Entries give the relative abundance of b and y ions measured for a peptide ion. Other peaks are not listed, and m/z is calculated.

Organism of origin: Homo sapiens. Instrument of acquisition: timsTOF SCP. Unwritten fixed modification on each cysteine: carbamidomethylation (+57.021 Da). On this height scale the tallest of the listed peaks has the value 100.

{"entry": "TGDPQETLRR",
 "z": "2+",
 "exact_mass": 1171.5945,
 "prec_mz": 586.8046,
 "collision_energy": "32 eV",
 "Mz": [274.10, 331.22, 444.30, 499.21, 545.35, 628.26, 802.45, 899.51],
 "rel": [89, 100, 68, 48, 82, 59, 76, 61],
 "annotation": ["b3", "y2", "y3", "b5", "y4", "b6", "y6", "y7"]}

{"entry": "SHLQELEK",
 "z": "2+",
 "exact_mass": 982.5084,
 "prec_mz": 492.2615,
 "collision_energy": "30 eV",
 "Mz": [225.10, 276.16, 466.24, 708.37, 759.42, 837.41, 896.48],
 "rel": [32, 28, 45, 19, 100, 26, 22],
 "annotation": ["b2", "y2", "b4", "b6", "y6", "b7", "y7"]}

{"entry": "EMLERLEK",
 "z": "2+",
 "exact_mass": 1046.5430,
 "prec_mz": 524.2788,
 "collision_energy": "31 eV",
 "Mz": [261.09, 545.34, 659.32, 674.38, 772.40, 787.47, 901.44, 918.51],
 "rel": [100, 94, 80, 96, 64, 80, 86, 55],
 "annotation": ["b2", "y4", "b5", "y5", "b6", "y6", "b7", "y7"]}

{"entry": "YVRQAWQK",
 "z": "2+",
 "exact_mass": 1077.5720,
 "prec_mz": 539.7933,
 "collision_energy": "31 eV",
 "Mz": [263.14, 419.24, 532.29, 547.30, 618.34, 660.35, 804.42, 816.45, 915.52, 932.47],
 "rel": [100, 52, 83, 65, 45, 66, 67, 31, 53, 43],
 "annotation": ["b2", "b3", "y4", "b4", "b5", "y5", "b6", "y6", "y7", "b7"]}

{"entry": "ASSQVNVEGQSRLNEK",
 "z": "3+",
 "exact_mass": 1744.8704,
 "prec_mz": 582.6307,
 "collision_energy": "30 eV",
 "Mz": [374.17, 473.24, 503.28, 530.77, 580.31, 587.28, 637.33, 686.86, 746.42, 750.89, 794.41, 874.47, 931.50],
 "rel": [53, 66, 44, 71, 100, 5, 50, 68, 38, 39, 100, 37, 44],
 "annotation": ["b4", "b5", "y4", "y9^2", "y10^2", "b6", "y11^2", "y12^2", "y6", "y13^2", "y14^2", "y7", "y8"]}

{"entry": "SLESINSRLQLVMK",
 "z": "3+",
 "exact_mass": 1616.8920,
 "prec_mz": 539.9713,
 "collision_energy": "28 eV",
 "Mz": [278.15, 330.17, 377.22, 487.79, 490.31, 601.36, 618.36, 644.87, 709.40, 765.94],
 "rel": [91, 60, 91, 70, 77, 71, 72, 54, 100, 37],
 "annotation": ["y2", "b3", "y3", "y8^2", "y4", "y10^2", "y5", "y11^2", "y12^2", "y13^2"]}

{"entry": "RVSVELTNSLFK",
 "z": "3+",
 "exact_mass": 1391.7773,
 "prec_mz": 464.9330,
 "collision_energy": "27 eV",
 "Mz": [286.16, 294.18, 343.21, 407.27, 442.28, 476.26, 494.30, 525.80, 569.31, 571.32, 608.34, 684.40, 709.39, 822.47, 951.51],
 "rel": [66, 64, 100, 37, 50, 80, 34, 82, 49, 50, 44, 56, 75, 19, 38],
 "annotation": ["b5^2", "y2", "b3", "y3", "b4", "y8^2", "y4", "y9^2", "y10^2", "b5", "y5", "b6", "y6", "y7", "y8"]}

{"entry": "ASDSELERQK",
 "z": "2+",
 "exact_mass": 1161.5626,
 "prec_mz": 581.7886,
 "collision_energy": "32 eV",
 "Mz": [274.10, 361.14, 431.27, 490.18, 560.32, 603.26, 673.40, 802.44, 888.41, 889.47, 1004.50, 1016.46, 1091.53],
 "rel": [65, 100, 41, 64, 74, 45, 61, 40, 34, 44, 16, 40, 30],
 "annotation": ["b3", "b4", "y3", "b5", "y4", "b6", "y5", "y6", "b8", "y7", "y8", "b9", "y9"]}

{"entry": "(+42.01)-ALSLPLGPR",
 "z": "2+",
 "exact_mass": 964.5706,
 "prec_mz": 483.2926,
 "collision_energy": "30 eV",
 "Mz": [272.17, 314.17, 329.19, 442.28, 539.33, 652.41, 739.45, 852.53],
 "rel": [49, 35, 37, 50, 88, 53, 100, 57],
 "annotation": ["y2", "b3", "y3", "y4", "y5", "y6", "y7", "y8"]}

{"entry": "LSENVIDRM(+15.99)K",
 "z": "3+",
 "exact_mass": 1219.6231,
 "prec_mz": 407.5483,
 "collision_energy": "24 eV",
 "Mz": [446.24, 450.25, 510.76, 543.28, 554.28, 565.28, 678.36, 777.43, 891.47, 1020.51],
 "rel": [98, 33, 62, 74, 100, 81, 52, 48, 53, 51],
 "annotation": ["y7^2", "y3", "y8^2", "b5", "y9^2", "y4", "y5", "y6", "y7", "y8"]}

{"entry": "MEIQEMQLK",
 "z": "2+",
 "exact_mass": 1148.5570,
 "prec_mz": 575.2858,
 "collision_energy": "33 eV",
 "Mz": [260.20, 261.09, 374.17, 388.26, 502.23, 519.30, 631.28, 648.34, 762.32, 776.40, 889.48, 1018.52],
 "rel": [7, 49, 22, 33, 27, 55, 14, 56, 8, 100, 59, 21],
 "annotation": ["y2", "b2", "b3", "y3", "b4", "y4", "b5", "y5", "b6", "y6", "y7", "y8"]}

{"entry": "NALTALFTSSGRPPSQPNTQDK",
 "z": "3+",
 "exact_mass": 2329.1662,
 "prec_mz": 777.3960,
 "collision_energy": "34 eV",
 "Mz": [299.17, 400.22, 471.26, 491.25, 556.27, 584.34, 662.83, 731.41, 800.39, 873.92, 930.47, 965.98, 1016.51],
 "rel": [41, 55, 46, 41, 37, 100, 56, 40, 61, 40, 50, 56, 54],
 "annotation": ["b3", "b4", "b5", "y4", "y10^2", "b6", "y12^2", "b7", "y15^2", "y16^2", "y17^2", "y18^2", "y19^2"]}